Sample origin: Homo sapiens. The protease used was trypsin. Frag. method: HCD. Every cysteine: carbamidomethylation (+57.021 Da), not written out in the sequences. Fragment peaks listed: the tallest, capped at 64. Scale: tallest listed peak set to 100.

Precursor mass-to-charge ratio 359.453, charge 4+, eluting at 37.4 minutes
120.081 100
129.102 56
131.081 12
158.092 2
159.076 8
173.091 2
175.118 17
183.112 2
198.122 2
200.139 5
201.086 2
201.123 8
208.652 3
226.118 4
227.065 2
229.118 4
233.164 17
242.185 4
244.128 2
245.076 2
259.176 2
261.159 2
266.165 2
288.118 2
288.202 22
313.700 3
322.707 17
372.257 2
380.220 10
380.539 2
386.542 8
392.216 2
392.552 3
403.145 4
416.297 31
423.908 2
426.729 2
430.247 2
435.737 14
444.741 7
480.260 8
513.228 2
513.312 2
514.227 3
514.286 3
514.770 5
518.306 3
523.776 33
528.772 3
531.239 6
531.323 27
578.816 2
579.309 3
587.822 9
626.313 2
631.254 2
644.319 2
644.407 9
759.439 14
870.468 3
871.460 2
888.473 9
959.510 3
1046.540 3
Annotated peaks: 120.081 -> F immonium, 523.776 -> y9(2+), 416.297 -> y3, 531.323 -> y4, 288.202 -> y2, 175.118 -> y1, 233.164 -> a2, 322.707 -> y5(2+), 759.439 -> y6, 435.737 -> y7-H2O(2+), 131.081 -> internal SA-CO, 380.220 -> y6(2+), 644.407 -> y5, 888.473 -> y7, 587.822 -> y10(2+), 201.123 -> internal DL-CO, 159.076 -> internal SA, 480.260 -> y8(2+), 444.741 -> y7(2+), 514.770 -> y9-H2O(2+), 200.139 -> y3-NH3(2+), 403.145 -> internal SAED, 242.185 -> internal IK, 229.118 -> internal DL, 1046.540 -> y9, 579.309 -> y10-NH3(2+), 208.652 -> y3(2+), 313.700 -> y5-H2O(2+), 870.468 -> y7-H2O, 959.510 -> y8, 392.552 -> y10(3+) isotope, 173.091 -> internal AE-CO, 392.216 -> y10(3+), 266.165 -> y4(2+), 578.816 -> y10-H2O(2+), 288.118 -> internal SAE, 245.076 -> internal ED, 261.159 -> b2, 513.312 -> y4-H2O, 201.086 -> internal AE, 244.128 -> internal DK, 227.065 -> internal ED-H2O, 158.092 -> y1-NH3
Top candidate: FIKSAEDLDKLR
Match probability: 99%
Elemental formula: C64H107N17O20; Theoretical neutral mass: 1433.7878 Da; Matched intensity: 80%; Bonds covered: 10 of 11; Residues the ladder does not order: F1-I2